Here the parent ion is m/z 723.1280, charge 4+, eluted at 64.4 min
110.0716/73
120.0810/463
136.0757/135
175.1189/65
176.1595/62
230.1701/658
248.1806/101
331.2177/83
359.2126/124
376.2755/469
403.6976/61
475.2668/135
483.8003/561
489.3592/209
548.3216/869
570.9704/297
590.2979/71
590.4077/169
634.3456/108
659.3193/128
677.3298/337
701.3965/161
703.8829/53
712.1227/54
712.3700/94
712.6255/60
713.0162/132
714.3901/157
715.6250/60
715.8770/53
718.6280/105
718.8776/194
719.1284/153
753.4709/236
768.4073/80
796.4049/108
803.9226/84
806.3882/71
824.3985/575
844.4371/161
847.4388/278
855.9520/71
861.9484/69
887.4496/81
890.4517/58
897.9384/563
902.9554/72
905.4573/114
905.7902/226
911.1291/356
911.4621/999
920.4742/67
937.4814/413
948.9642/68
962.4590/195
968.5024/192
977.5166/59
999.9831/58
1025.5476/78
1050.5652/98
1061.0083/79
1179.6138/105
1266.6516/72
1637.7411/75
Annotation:
y1 +K[TMT6plex]: 376.2755
y2 +I: 489.3592
y3 +T: 590.4077
y4 +Y: 753.4709
y6++ +GR: 483.8003
y7++ +E: 548.3216
y9++ +GD: 634.3456
y10+++ +R: 475.2668
y13++ +SAE: 855.9520
y13+++: 570.9704
y14++ +E: 920.4742
y21+++: 844.4371
b1 +[TMT6plex]-E: 359.2126
b4 +GSS: 590.2979
b5 +S: 677.3298
b6 +F: 824.3985
b7 +L: 937.4814
b8 +I: 1050.5652
b9 +E: 1179.6138
b10 +S: 1266.6516
b15++: 897.9384
b16++ +E: 962.4590
b18+++ +GR: 713.0162
y10-NH3++: 703.8829
y11-NH3++: 768.4073
y12-NH3++: 803.9226
y13-NH3++: 847.4388
y14-H2O++: 911.4621
y15-NH3++: 968.5024
b5-H2O: 659.3193
b6-H2O: 806.3882
a1: 331.2177
a6: 796.4049
p-H2O++++: 718.6280
p-NH3++++: 718.8776
imm F: 120.0810
imm Y: 136.0757
intact tag: 230.1701
p-NH3++++ isotope: 719.1284
Call: [TMT6plex]-EGSSSFLIESAERGDEGRYTIK[TMT6plex] 99%
Formula: C119[13C]8H203N31[15N]2O43
Theoretical neutral mass: 2888.4922 Da
Source protein: Myosin-binding protein C, fast-type (MYBPC2, A0A3Q2KR66)
Position in protein: 667-688
Organism: Equus caballus
Neutral mass: 2888.483 Da
Order taken from the database: G2-S4, A11-E12, G14-D15, G17-R18

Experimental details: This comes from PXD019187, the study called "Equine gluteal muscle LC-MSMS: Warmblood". Sample organism: Equus caballus. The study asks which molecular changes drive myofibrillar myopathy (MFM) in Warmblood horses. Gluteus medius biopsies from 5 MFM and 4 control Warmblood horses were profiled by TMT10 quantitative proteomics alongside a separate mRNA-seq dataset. Sample details: strain: Warmblood; material: gluteus medius muscle; mixed groups: myofibrillar myopathy and control horses in one TMT10 set; extract: RIPA buffer protein extract, tryptic peptides. Enzymatic digestion was performed using trypsin. The spectra were recorded on Q Exactive HF.